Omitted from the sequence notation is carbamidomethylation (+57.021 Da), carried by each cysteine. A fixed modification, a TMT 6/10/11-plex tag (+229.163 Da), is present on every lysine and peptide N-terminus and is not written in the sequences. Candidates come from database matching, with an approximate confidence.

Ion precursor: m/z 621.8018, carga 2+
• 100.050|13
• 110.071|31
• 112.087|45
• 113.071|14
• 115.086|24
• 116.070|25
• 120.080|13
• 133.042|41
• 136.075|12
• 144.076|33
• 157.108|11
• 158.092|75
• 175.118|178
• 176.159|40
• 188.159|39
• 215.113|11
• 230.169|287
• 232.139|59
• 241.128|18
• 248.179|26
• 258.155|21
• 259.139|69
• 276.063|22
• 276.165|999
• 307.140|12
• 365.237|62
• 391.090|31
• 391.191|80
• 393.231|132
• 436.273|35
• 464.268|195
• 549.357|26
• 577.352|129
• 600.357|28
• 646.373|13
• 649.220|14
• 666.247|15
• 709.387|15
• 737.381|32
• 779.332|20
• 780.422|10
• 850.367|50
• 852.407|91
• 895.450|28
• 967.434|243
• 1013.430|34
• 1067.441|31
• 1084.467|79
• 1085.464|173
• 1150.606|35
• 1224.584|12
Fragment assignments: y1 +R 175.118, y2 +T 276.165, y3 +D 391.191, y5 +CD 666.247, y6 +I 779.332, y7 +A 850.367, b1 +Y 393.231, b2 +A 464.268, b3 +I 577.352, b4 +C 737.381, b5 +D 852.407, b6 +D 967.434, y1-H2O 157.108, y1-NH3 158.092, y2-H2O 258.155, y2-NH3 259.139, y5-NH3 649.220, a1 365.237, a2 436.273, a3 549.357, a4 709.387, CD internal 276.063, CDD internal 391.090, imm R-NH3 112.087, imm C(cam) 133.042, imm Y 136.075, tag ion 230.169
Match: YAICDDTR
Match confidence: 99%
Close rivals: none close
Mods: only the fixed ones
Molecular formula: C49[13C]4H84N13[15N]O18S
Precursor mass error: -1.8 ppm
Intensity explained: 79%
Bond coverage: 7 of 7
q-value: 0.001
Protein: TLDc domain-containing protein (NEMVEDRAFT_v1g248843, A8DUV5)
Location: 279-286
Observed mass: 1241.589 Da
Termini: one end was not made by the enzyme

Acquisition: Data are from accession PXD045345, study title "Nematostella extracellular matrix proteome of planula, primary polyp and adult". Derived from Nematostella vectensis. Conditions of this sample: material: decellularized mesoglea (extracellular matrix). Proteins were subjected to digestion with trypsin. What were the spectra measured on? Q Exactive.